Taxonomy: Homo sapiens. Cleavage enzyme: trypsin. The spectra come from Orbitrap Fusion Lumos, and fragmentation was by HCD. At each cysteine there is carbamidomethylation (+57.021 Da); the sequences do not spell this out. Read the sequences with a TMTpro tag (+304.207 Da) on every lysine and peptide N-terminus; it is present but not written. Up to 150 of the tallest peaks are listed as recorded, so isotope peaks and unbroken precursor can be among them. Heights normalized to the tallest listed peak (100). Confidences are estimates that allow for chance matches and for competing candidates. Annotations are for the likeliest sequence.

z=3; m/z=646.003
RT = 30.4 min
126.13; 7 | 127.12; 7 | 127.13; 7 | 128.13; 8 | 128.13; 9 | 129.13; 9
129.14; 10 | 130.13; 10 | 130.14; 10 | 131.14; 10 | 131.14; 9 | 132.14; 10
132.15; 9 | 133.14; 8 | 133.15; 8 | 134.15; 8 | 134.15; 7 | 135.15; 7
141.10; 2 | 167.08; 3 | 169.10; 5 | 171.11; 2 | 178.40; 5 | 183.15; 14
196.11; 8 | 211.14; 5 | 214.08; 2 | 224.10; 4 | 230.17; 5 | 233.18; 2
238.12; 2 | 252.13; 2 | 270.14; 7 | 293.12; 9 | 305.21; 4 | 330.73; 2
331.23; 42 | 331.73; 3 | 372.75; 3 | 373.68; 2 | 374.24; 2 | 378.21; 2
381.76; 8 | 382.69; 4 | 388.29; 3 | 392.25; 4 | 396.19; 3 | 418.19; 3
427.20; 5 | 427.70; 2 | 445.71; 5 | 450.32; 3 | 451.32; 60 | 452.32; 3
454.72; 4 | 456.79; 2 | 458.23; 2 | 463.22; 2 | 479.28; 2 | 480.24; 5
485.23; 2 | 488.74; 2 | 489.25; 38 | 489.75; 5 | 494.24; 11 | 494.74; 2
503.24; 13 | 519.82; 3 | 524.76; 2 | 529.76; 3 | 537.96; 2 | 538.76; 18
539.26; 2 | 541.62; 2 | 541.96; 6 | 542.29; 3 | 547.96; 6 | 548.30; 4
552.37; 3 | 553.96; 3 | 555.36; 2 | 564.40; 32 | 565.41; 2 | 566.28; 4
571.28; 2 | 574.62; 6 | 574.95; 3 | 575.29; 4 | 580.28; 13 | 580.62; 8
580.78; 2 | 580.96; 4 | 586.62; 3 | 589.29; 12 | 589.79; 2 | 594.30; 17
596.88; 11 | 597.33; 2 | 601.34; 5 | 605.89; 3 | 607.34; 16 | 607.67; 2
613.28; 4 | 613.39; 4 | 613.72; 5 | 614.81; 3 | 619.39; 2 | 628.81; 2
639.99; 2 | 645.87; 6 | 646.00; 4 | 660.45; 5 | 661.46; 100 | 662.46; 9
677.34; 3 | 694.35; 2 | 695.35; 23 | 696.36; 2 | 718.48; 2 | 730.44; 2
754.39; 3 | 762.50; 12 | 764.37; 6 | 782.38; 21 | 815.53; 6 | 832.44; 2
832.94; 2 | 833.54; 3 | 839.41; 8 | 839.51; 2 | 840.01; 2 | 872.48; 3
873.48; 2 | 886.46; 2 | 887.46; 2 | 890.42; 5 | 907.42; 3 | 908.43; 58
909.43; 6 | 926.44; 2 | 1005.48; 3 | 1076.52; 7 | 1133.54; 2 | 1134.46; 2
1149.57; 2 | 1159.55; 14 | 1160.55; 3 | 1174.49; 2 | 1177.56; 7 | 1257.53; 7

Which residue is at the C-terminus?
Lysine, symbol K.

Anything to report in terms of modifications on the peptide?
Yes: phosphorylation on S7.

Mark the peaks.
451.32 y1+ +K, 564.40 y2+ +L, 661.46 y3+ +P, 331.23 y3++, 762.50 y4+ +T, 381.76 y4++, 833.54 y5+ +A, 392.25 b1+ +S, 479.28 b2+ +S, 594.30 b3+ +D, 695.35 b4+ +T, 782.38 b5+ +S, 839.41 b6+ +G, 1174.49 b9+ +S(ph)PA, 372.75 y4-H2O++, 815.53 y5-H2O+, 456.79 y6-H2O++, 677.34 b4-H2O+, 764.37 b5-H2O+, 908.43 b7-H3PO4+, 1005.48 b8-H3PO4+, 1076.52 b9-H3PO4+, 1177.56 b10-H3PO4+, 1257.53 b10-H2O+, 754.39 a5+, 639.99 p-H2O+++, 141.10 PA-CO internal, 169.10 PA internal, 183.15 PL-CO internal, 211.14 PL internal, 252.13 PAT-H2O internal, 270.14 PAT internal, 305.21 tag ion, 126.13 tag reporter, 127.12 tag reporter, 127.13 tag reporter, 128.13 tag reporter, 128.13 tag reporter, 129.13 tag reporter, 129.14 tag reporter, 130.13 tag reporter, 130.14 tag reporter, 131.14 tag reporter, 131.14 tag reporter, 132.14 tag reporter, 132.15 tag reporter, 133.14 tag reporter, 133.15 tag reporter, 134.15 tag reporter, 134.15 tag reporter, 135.15 tag reporter, 331.73 y3++ iso1, 452.32 y1+ iso1, 565.41 y2+ iso1, 662.46 y3+ iso1, 696.36 b4+ iso1, 909.43 b7-H3PO4+ iso1

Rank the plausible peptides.
1) SSDTSGS(ph)PATPLK (0.99)